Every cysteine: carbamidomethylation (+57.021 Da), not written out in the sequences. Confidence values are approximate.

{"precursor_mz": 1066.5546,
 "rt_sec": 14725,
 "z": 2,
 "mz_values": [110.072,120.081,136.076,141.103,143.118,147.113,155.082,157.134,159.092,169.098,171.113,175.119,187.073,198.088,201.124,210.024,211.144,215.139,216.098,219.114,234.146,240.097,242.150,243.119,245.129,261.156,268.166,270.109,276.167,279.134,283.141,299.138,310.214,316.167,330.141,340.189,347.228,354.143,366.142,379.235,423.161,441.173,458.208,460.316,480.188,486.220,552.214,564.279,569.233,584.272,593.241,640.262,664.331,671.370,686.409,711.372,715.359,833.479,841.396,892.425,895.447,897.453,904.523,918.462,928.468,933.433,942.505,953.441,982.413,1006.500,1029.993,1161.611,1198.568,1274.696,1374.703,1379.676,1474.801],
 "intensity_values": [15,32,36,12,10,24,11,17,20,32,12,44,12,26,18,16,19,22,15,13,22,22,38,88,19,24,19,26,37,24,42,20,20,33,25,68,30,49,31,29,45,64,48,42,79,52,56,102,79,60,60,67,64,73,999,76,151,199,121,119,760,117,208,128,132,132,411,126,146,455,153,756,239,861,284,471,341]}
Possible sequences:
- EGGQSGAASILGAEAFPELLSK [confident]
PTMs: none; Elemental formula: C93H150N24O33; Error: +7.0 ppm; Backbone bonds with an ion: 11 of 21; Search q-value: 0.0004; Protein match: Uncharacterized protein (BN1205_053560, B9PYY9); Organism: Toxoplasma gondii; Observed mass: 2131.095 Da
Assignments: {"y1": 147.113, "y2": 234.146, "y3": 347.228, "y4": 460.316, "y6": 686.409, "y7": 833.479, "y8": 904.523, "y11": 1161.611, "y12": 1274.696, "y14": 1474.801, "b2": 187.073, "b4-H2O": 354.143, "b5-H2O": 441.173, "b7-H2O": 569.233, "b8-H2O": 640.262, "a3": 216.098, "internal-LG-CO": 143.118, "internal-LG": 171.113, "internal-SI": 201.124, "internal-AF": 219.114, "internal-LGA": 242.150, "internal-FP": 245.129, "internal-AFP": 316.167, "internal-GGQS": 330.141, "internal-PEL": 340.189, "imm(F)": 120.081}

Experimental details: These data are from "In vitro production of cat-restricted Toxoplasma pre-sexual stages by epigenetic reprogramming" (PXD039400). The study covers Homo sapiens and Toxoplasma gondii RH. Experimental condition: strain: RH AP2XII-1 mAID / AP2XI-2 mAID; material: infected human foreskin fibroblast cells; genotype: AP2XII-1 and AP2XI-2 conditional double knockdown (auxin-inducible degron); treatment: indole-3-acetic acid (AP2 depletion); time: 48 h; medium: DMEM with 10% fetal bovine serum. Protein digestion was performed with trypsin. The mass spectrometer was Q Exactive HF.